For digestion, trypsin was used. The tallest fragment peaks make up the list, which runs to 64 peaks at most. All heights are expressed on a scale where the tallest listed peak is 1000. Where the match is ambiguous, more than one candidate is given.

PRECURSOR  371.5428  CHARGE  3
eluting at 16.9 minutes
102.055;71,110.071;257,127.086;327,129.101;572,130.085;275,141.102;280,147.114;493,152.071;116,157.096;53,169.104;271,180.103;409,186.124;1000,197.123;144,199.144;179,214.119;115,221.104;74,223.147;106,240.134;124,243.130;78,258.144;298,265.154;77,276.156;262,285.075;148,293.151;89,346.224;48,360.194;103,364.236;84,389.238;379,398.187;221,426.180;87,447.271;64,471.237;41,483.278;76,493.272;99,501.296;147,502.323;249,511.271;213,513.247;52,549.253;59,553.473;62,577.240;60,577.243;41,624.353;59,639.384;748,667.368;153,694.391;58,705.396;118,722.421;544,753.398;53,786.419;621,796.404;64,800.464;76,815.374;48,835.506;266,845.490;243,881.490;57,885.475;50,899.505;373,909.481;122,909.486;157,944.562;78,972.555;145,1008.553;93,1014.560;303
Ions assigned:
147.114	y1
276.156	y2
389.238	y3
502.323	y4
639.384	y5
786.419	y6
899.505	y7
214.119	b2
129.101	y1-H2O
130.085	y1-NH3
258.144	y2-H2O
722.421	y6-CH4SO
835.506	y7-CH4SO
881.490	y7-H2O
186.124	a2
360.194	int(VLM[Oxidation])
364.236	int(HII)
398.187	int(LM[Oxidation]H)
511.271	int(LM[Oxidation]HI)
102.055	imm(E)
110.071	imm(H)
Plausible peptides: {"NVLM[Oxidation]HIIEK": "99%"}
Bond coverage: 7 of 8
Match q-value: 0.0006
Residues the ladder does not order: N1-V2